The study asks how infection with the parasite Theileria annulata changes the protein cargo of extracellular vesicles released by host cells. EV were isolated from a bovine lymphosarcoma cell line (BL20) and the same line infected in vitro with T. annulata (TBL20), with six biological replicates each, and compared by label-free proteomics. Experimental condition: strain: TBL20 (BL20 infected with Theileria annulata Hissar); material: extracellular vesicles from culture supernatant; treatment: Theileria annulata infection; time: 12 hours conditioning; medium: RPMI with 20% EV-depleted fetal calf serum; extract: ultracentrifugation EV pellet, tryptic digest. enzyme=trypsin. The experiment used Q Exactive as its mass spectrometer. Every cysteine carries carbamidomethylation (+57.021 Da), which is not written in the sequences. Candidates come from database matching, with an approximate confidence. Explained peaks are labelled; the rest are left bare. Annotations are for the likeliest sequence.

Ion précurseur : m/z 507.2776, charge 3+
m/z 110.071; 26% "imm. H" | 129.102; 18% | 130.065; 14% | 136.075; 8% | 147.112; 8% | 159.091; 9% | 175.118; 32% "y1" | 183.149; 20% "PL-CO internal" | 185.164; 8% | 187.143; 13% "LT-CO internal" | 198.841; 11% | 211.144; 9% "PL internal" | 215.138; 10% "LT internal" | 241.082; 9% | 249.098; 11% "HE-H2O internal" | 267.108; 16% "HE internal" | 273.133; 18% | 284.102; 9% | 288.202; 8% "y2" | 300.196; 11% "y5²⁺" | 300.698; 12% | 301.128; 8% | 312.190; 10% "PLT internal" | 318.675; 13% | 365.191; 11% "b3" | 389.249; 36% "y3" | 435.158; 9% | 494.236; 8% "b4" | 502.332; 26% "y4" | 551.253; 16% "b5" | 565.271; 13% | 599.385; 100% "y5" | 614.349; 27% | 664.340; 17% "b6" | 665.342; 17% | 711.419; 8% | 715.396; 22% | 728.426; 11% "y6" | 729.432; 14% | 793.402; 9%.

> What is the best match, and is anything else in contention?
VQHEGLQEPLTLR 99%